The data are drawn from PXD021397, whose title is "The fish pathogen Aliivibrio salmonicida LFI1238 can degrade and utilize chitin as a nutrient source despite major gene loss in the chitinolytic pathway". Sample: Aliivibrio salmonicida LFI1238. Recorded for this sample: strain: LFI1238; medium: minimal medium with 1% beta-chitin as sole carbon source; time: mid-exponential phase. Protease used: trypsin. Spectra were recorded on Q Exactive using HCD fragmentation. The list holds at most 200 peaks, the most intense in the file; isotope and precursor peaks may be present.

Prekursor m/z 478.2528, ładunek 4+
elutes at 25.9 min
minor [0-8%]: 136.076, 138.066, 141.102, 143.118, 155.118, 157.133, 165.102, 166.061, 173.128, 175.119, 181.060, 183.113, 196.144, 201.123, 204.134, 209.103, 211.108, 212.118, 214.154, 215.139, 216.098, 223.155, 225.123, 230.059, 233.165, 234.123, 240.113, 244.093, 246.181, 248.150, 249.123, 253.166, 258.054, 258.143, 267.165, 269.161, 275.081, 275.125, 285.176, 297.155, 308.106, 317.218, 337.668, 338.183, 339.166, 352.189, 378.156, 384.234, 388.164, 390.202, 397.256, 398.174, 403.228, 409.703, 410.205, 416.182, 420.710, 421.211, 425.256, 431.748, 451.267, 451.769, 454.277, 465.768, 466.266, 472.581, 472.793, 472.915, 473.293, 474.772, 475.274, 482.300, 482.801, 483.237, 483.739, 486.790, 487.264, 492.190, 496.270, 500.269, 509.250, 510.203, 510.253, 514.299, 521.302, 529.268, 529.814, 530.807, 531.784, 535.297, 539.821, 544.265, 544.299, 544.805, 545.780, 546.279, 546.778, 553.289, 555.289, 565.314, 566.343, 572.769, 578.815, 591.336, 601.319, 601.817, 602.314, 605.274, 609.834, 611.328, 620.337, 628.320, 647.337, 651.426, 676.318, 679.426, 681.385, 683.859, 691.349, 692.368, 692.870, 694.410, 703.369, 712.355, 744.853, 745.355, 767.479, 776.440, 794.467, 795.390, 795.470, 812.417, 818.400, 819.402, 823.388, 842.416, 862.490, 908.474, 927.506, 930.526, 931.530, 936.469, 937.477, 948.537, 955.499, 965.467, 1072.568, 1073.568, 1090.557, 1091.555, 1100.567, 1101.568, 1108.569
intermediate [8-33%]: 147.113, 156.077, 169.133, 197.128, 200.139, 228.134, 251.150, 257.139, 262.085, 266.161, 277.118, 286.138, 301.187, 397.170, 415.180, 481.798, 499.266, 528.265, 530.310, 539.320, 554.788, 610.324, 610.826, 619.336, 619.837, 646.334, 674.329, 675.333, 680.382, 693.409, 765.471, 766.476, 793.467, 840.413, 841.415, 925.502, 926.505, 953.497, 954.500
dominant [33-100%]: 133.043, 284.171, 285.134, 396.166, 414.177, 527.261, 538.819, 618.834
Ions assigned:
147.113,y1
284.171,y2
397.256,y3
693.409,y6
425.256,y7^2
481.798,y8^2
538.819,y9^2
618.834,y10^2
692.368,y11^2
285.134,b2
414.177,b3
527.261,b4
674.329,b5
337.668,b5^2
266.161,y2-H2O
530.310,y9-NH3^2
610.324,y10-NH3^2
683.859,y11-NH3^2
396.166,b3-H2O
509.250,b4-H2O
257.139,a2
499.266,a4
646.334,a5
955.499,prec^2
200.139,internal NL-CO
223.155,internal IH-CO
228.134,internal NL
249.123,internal FE-CO
251.150,internal IH
275.081,internal C[Carbamidomethyl]N
277.118,internal FE
297.155,internal PAQ
308.106,internal FC[Carbamidomethyl]
384.234,internal NLR
388.164,internal C[Carbamidomethyl]NL
390.202,internal FEL
544.265,internal C[Carbamidomethyl]NLR
133.043,immonium C(cam)
258.143,a2 isotope
267.165,y2-H2O isotope
285.176,y2 isotope
286.138,b2 isotope
397.170,b3-H2O isotope
398.174,b3-H2O 2nd isotope
415.180,b3 isotope
416.182,b3 2nd isotope
482.300,y8^2 isotope
482.801,y8^2 2nd isotope
500.269,a4 isotope
510.253,b4-H2O isotope
528.265,b4 isotope
529.268,b4 2nd isotope
530.807,y9-NH3^2 isotope
539.320,y9^2 isotope
539.821,y9^2 2nd isotope
610.826,y10-NH3^2 isotope
611.328,y10-NH3^2 2nd isotope
619.336,y10^2 isotope
619.837,y10^2 2nd isotope
620.337,y10^2 3rd isotope
647.337,a5 isotope
675.333,b5 isotope
692.870,y11^2 isotope
694.410,y6 isotope
First choice: HFELFC[Carbamidomethyl]NLRPAQIHK, 0.99
Formula: C87H132N26O21S | Bonds covered: 11 of 14 | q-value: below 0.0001 | Residues the ladder does not order: H1-F2, P10-Q12
Probably co-isolated: NM[Oxidation]FTIALNEGTLHHAVK (4+), giving y2 246.181, b2 262.085, y3 317.218, y4 454.277, b4 510.203, y5 591.336, y8 862.490